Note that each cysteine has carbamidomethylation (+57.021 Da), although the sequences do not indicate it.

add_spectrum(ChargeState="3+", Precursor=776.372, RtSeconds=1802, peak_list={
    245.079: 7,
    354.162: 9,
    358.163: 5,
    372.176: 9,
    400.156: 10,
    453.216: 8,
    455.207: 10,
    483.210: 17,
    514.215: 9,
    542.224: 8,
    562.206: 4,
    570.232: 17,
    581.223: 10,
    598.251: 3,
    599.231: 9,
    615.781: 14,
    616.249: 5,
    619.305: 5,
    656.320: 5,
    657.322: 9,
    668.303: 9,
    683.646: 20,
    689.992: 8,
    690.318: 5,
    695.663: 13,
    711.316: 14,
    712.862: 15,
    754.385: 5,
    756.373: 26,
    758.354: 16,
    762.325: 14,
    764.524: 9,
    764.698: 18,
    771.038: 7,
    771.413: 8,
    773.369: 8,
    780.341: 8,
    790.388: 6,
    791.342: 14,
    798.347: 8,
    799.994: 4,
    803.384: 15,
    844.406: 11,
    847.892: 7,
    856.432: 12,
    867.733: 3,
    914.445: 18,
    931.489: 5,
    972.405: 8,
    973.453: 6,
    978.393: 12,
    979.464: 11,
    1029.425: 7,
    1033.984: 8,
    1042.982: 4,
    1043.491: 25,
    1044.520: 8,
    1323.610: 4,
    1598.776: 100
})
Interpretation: ELEEDISSIHQDKPSDQTQK, 99%
Modified residues: none; Monoisotopic mass: 2326.0925 Da; Explained intensity: 45%; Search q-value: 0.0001; Order not shown by the fragments: E1-L2, E4-D5, H10-D12, P14-S15, D16-K20
Annotation: 1598.776 is y14; 756.373 is y13++; 914.445 is y8-NH3; 483.210 is b4-H2O; 803.384 is y7; 712.862 is y12++; 711.316 is b6-H2O; 695.663 is y18+++; 856.432 is y15++; 372.176 is b3; 354.162 is b3-H2O; 798.347 is b7-H2O; 1033.984 is y18-H2O++; 245.079 is internal ED; 616.249 is b5; 619.305 is y5; 656.320 is y11++; 931.489 is y8; 358.163 is internal EDI; 1042.982 is y18++

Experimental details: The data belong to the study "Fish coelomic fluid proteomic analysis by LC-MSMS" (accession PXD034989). Proteolysis was carried out with trypsin. The mass spectrometer used for acquisition was timsTOF Pro.